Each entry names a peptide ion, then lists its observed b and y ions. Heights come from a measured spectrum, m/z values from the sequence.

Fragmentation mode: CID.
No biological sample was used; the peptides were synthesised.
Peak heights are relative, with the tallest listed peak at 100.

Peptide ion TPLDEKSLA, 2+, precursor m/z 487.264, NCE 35
199.108 13 b2
203.139 5 y2
290.171 3 y3
312.192 14 b3
386.198 6 b7^2
388.213 16 y7^2
418.266 6 y4
427.219 16 b4
436.740 100 y8^2
442.740 29 b8^2
547.309 17 y5
556.261 9 b5
662.336 38 y6
684.356 18 b6
771.388 7 b7
775.420 38 y7
872.472 4 y8
884.472 6 b8

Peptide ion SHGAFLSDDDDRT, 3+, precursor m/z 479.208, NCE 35
225.098 4 b2
276.167 6 y2
307.158 35 b6^2
311.127 9 y5^2
350.674 40 b7^2
353.157 4 b4
368.641 50 y6^2
391.194 25 y3
408.188 53 b8^2
412.157 100 y7^2
465.701 56 b9^2
468.699 8 y8^2
500.225 21 b5
506.221 47 y4
523.215 23 b10^2
542.233 1 y9^2
580.728 6 b11^2
613.309 72 b6
621.247 57 y5
658.779 39 b12^2
700.341 28 b7
736.274 37 y6
815.368 7 b8
823.306 22 y7

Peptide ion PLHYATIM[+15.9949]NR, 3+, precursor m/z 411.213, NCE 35
256.137 17 b4^2
275.144 17 y4^2
289.162 17 y2
291.655 72 b5^2
325.668 28 y5^2
342.179 22 b6^2
348.203 22 b3
398.721 22 b7^2
436.197 100 y3
442.718 6 y7^2
472.239 11 b8^2
511.266 22 b4
549.281 33 y4
567.790 6 y9^2
582.303 22 b5
650.329 61 y5
683.351 28 b6

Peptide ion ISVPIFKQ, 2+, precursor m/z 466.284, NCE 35
147.076 2 y1
201.123 8 b2
275.171 3 y2
300.192 10 b3
316.692 7 y5^2
366.226 16 y6^2
393.250 10 b7^2
397.245 1 b4
409.742 3 y7^2
422.240 8 y3
510.329 1 b5
535.324 2 y4
632.377 100 y5
731.445 13 y6
785.492 6 b7
818.477 3 y7

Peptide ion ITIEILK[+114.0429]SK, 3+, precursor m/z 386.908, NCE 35
147.113 3 y1
215.139 31 b2
234.145 38 y2
238.645 6 y3^2
295.187 27 y4^2
328.223 2 b3
351.729 9 y5^2
416.250 5 y6^2
457.266 25 b4
463.289 2 b7^2
472.792 80 y7^2
476.283 100 y3
523.316 66 y8^2
570.350 50 b5
589.367 23 y4
683.434 5 b6
702.451 13 y5
831.493 9 y6
944.578 3 y7